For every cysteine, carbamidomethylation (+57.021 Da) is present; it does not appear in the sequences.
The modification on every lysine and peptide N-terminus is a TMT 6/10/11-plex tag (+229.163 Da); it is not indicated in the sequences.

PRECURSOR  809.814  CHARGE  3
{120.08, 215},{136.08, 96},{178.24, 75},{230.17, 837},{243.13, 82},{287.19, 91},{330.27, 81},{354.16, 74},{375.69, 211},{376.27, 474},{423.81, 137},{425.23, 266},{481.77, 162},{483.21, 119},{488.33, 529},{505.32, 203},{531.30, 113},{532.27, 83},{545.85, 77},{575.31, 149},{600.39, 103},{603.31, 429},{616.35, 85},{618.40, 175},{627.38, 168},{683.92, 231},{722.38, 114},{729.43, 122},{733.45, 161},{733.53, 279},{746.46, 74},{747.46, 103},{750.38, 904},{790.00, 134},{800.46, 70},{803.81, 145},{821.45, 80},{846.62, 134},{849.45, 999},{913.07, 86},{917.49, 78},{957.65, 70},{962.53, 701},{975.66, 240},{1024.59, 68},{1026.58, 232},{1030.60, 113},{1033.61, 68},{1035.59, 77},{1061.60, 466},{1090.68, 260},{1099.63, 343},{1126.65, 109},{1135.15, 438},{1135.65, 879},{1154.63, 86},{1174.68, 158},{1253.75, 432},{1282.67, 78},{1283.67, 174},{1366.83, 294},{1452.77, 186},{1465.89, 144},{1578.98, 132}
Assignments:
376.27	y1 +K
733.53	y2 +K
846.62	y3 +L
423.81	y3(2+)
975.66	y4 +E
488.33	y4(2+)
1090.68	y5 +D
545.85	y5(2+)
1253.75	y6 +Y
627.38	y6(2+)
1366.83	y7 +L
683.92	y7(2+)
1465.89	y8 +V
733.45	y8(2+)
1578.98	y9 +L
790.00	y9(2+)
913.07	y11(2+) +FV
287.19	b1 +G
532.27	b4 +MGG
603.31	b5 +A
750.38	b6 +F
849.45	b7 +V
962.53	b8 +L
1061.60	b9 +V
1174.68	b10 +L
1452.77	b12 +YD
1026.58	b15(2+) +ELK
957.65	y4-18
575.31	a5
722.38	a6
821.45	a7
803.81	parent-18(3+)
243.13	int(EL)
600.39	int(ELK)
120.08	Imm-F
136.08	Imm-Y
230.17	whole tag
Candidates:
* GMGGAFVLVLYDELKK, probability 50%
* GMGGAFVLVLYDEIKK, probability 50%
Observed mass: 2426.420 Da

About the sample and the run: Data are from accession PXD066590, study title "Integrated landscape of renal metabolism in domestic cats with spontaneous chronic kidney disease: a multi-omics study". The sample is from Felis catus. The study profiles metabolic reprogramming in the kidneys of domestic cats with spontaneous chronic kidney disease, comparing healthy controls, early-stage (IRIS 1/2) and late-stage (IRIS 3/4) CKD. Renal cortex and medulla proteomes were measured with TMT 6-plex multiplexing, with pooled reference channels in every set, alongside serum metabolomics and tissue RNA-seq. The digesting enzyme was trypsin. The spectra were recorded on Orbitrap Fusion Lumos.